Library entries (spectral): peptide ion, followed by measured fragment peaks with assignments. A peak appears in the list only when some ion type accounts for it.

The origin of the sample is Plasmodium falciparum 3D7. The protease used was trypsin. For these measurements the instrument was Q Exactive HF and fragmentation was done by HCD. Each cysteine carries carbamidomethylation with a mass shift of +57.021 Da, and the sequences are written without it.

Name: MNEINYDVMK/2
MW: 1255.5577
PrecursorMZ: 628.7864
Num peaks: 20
87.0558 18 N immonium
102.0551 25 E immonium
104.0531 100 M immonium
129.1022 70 y1-H2O+
130.0862 30 y1-NH3+
136.0755 74 Y immonium
147.1124 48 y1+
229.0638 20 b2-NH3+
246.0906 38 b2+
278.1529 26 y2+
357.1769 9 internal NEI
358.1040 9 b3-NH3+
375.1292 18 b3+
377.2206 17 y3+
378.1618 8 internal YDV
393.1389 35 internal NYD
492.2414 7 y4+
506.2237 7 internal INYD
655.3105 10 y5+
882.4332 10 y7+
Conf.: almost certain, 99%

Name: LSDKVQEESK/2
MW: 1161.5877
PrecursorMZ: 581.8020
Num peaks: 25
84.0450 15 E-H2O immonium
84.0815 63 K-NH3 immonium
86.0971 75 L/I immonium
101.0714 6 Q immonium
101.1078 5 K immonium
102.0559 8 E immonium
129.1024 100 y1-H2O+
130.0863 23 y1-NH3+
147.1128 22 y1+
173.1286 13 a2+
201.1237 7 b2+
216.1349 11 y2-H2O+
234.1449 27 y2+
331.1605 8 internal SDK
345.1783 6 y3-H2O+
424.2306 7 y7++
430.2278 9 internal SDKV
474.2187 9 y4-H2O+
492.2314 12 y4+
602.2761 7 y5-H2O+
603.2618 12 y5-NH3+
620.2839 15 y5+
719.3522 23 y6+
847.4507 6 y7+
962.4633 11 y8+
Conf.: almost certain, 99%